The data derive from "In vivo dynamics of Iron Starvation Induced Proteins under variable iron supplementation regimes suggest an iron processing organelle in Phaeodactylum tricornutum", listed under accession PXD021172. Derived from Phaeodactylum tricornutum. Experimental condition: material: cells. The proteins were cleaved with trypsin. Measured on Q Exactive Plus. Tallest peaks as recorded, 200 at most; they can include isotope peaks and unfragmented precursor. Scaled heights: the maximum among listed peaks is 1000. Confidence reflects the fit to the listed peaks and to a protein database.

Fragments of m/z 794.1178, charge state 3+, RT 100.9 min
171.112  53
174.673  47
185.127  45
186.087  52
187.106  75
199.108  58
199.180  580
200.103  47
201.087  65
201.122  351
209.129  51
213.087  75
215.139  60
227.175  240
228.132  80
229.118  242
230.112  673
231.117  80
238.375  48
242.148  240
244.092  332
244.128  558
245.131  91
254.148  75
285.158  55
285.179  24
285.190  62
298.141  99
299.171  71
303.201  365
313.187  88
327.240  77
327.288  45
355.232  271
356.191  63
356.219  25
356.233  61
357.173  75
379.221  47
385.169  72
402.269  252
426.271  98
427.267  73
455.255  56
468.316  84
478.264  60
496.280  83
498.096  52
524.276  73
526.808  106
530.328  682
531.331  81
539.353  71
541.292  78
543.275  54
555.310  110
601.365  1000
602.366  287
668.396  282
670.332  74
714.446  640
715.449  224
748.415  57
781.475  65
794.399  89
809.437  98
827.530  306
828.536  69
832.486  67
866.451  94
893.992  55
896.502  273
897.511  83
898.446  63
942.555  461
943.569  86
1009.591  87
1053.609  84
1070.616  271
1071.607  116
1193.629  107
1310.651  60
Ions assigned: 303.201 -> y3 +GVK; 402.269 -> y4 +V; 530.328 -> y6 +GA; 601.365 -> y7 +A; 714.446 -> y8 +I; 827.530 -> y9 +L; 942.555 -> y10 +D; 1070.616 -> y11 +Q; 227.175 -> b2 +II; 355.232 -> b4 +AG; 468.316 -> b5 +L; 539.353 -> b6 +A; 668.396 -> b7 +E; 781.475 -> b8 +L; 896.502 -> b9 +D; 1009.591 -> b10 +L; 285.190 -> y3-H2O; 526.808 -> y11-H2O++; 1193.629 -> b12-H2O; 199.180 -> a2; 327.240 -> a4; 171.112 -> GL internal; 185.127 -> IA internal; 187.106 -> SV internal; 200.103 -> AGA internal; 201.087 -> AE internal; 201.122 -> LD-CO internal; 228.132 -> VQ internal; 229.118 -> LD internal; 242.148 -> IAG internal; 244.092 -> QD internal; 299.171 -> AGAV internal; 313.187 -> AGLA internal; 357.173 -> QDL internal; 356.233 -> b4 iso1; 531.331 -> y6 iso1; 602.366 -> y7 iso1; 715.449 -> y8 iso1; 828.536 -> y9 iso1; 897.511 -> b9 iso1
Interpretation: IIAGLAELDLDSVQDLIAGAVGVK (confidence 0.99)
Modifications: none
Backbone bonds with an ion: 16 of 23
Protein match: Regulator of chromosome condensation (PHATRDRAFT_50520, B7GED0)
Protein positions: 634-657
Protein's organism: Phaeodactylum tricornutum